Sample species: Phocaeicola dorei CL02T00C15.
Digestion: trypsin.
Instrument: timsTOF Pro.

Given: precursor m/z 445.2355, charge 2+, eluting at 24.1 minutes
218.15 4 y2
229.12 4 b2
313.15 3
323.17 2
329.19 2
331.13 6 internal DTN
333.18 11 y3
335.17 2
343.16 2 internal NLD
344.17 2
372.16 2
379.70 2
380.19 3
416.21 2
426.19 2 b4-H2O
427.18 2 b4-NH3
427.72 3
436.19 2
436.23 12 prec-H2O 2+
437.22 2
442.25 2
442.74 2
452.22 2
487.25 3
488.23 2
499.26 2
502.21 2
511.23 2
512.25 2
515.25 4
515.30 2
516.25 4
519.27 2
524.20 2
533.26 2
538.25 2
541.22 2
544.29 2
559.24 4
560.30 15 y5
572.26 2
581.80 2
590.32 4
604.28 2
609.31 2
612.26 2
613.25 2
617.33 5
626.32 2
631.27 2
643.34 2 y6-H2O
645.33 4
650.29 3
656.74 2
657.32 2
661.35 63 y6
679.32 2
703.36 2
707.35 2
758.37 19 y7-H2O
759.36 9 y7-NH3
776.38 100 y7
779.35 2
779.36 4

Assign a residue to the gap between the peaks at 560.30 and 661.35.
The residue mass of threonine (T) is 101.05, which matches the gap of 101.05.

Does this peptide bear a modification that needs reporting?
No, none to report.

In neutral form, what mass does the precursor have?
The calculation (m/z − 1.00728) × 2 returns 888.456 Da.

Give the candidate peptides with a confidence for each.
1. IDTNLDAK: 99%

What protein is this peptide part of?
Tetratricopeptide repeat protein (FSA04_16465, A0A5C6KZZ4), residues 258 to 265; it is shared, with other genes numbering 3.

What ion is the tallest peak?
mz=776.38; ion=y7; description=the last 7 residues (DTNLDAK), charge 1+